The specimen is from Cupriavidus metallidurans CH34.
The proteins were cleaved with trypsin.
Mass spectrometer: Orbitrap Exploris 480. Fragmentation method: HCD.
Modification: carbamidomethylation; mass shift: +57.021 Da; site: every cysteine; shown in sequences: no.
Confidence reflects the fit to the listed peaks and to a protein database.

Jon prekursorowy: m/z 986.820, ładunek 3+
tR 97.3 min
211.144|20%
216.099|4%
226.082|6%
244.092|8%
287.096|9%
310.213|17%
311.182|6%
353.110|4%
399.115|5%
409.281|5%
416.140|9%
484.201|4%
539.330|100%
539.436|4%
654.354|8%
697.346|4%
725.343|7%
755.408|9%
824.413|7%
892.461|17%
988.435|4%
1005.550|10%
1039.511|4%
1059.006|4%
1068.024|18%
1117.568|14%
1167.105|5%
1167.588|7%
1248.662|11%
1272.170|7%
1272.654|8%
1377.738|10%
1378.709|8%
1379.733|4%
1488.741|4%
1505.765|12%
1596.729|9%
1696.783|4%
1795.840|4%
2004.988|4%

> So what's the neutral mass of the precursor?
Subtract 1.00728 from the m/z and multiply the result by 3: 2957.438 Da.

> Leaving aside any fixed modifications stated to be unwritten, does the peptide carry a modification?
No.

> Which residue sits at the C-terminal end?
Residue: leucine or isoleucine (L/I).

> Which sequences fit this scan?
GDNEPIVVGEDTNIQEGSVLHTDPGRPL [confident]

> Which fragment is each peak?
211.144 is y2-H2O; 216.099 is int(TN); 226.082 is int(NE-H2O); 244.092 is int(NE); 287.096 is b3; 310.213 is int(PIV); 311.182 is int(PGR); 399.115 is b4-NH3; 409.281 is int(PIVV); 416.140 is b4; 539.330 is y5; 654.354 is y6; 697.346 is a7; 725.343 is b7; 755.408 is y7; 824.413 is b8; 892.461 is y8; 1005.550 is y9; 1039.511 is y19^2+; 1059.006 is y20-H2O^2+; 1068.024 is y20^2+; 1117.568 is y21^2+; 1167.105 is y22^2+; 1248.662 is y12; 1272.170 is y24^2+; 1377.738 is y13; 1488.741 is y14-NH3; 1505.765 is y14

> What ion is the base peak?
m/z 539.330 is identified as y5, representing the last 5 residues (PGRPL), charge 1+.